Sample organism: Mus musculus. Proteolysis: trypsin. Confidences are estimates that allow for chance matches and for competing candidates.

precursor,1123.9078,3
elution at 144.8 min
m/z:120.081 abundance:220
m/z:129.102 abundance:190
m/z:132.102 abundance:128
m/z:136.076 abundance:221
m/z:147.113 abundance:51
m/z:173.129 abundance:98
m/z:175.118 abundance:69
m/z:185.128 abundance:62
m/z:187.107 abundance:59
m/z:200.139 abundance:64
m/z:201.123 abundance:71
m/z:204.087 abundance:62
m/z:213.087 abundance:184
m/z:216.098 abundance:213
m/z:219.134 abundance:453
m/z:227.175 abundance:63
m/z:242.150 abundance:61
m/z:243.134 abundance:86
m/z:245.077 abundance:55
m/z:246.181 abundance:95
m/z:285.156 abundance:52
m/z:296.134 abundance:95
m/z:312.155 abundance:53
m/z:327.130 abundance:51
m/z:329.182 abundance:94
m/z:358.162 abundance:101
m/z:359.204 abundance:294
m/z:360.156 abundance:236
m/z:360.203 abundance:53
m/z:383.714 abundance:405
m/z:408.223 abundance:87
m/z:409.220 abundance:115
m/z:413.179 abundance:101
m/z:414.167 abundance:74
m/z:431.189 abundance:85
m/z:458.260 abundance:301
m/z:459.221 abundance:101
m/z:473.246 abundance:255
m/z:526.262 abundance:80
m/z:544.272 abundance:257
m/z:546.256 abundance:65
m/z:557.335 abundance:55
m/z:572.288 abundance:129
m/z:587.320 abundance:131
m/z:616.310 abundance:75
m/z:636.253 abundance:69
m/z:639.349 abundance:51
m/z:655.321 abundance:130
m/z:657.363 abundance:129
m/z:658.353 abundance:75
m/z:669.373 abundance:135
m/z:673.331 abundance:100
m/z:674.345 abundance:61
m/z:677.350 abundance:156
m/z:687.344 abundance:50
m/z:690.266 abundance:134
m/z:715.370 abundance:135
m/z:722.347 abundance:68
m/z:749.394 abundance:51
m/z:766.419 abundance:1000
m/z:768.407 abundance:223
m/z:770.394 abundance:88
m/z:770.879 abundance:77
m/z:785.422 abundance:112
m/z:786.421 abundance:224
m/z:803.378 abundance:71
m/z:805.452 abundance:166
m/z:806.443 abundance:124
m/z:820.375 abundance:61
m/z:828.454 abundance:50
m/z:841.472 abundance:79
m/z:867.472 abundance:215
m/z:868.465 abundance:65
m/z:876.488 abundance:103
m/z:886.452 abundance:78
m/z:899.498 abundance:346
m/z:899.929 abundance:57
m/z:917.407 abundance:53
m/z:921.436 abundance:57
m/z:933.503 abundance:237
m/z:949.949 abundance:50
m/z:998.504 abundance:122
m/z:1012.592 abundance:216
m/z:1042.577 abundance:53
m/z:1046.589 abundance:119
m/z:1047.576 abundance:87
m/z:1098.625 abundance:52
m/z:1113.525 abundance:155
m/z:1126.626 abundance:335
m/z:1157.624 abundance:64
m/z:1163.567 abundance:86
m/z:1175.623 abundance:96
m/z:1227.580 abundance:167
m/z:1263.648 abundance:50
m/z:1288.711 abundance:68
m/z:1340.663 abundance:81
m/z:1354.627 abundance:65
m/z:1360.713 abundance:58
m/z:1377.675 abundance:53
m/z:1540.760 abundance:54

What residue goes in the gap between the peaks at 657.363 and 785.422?
Gap 128.059: glutamine (Q), residue mass 128.059.

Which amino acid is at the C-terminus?
That is leucine or isoleucine (L/I).

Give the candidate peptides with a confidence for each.
  SQSQILQTNYVDYLDELALEIGAKPDFVSL [99%]

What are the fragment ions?
120.081 = F immonium, 132.102 = y1+, 136.076 = Y immonium, 201.123 = y2-H2O+, 216.098 = b2+, 219.134 = y2+, 242.150 = internal IGA, 329.182 = internal SQI, 358.162 = internal LDE, 360.156 = internal PDF, 413.179 = b4-H2O+, 414.167 = b4-NH3+, 431.189 = b4+, 459.221 = internal PDFV, 526.262 = b5-H2O+, 544.272 = b5+, 546.256 = internal PDFVS, 639.349 = b6-H2O+, 657.363 = b6+, 677.350 = y6+, 785.422 = b7+, 805.452 = y7+, 876.488 = y8+, 933.503 = y9+, 1046.589 = y10+, 1157.624 = y11-H2O+, 1163.567 = b10+, 1175.623 = y11+, 1288.711 = y12+, 1377.675 = b12+

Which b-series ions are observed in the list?
b2, b4, b5, b6, b7, b10 and b12.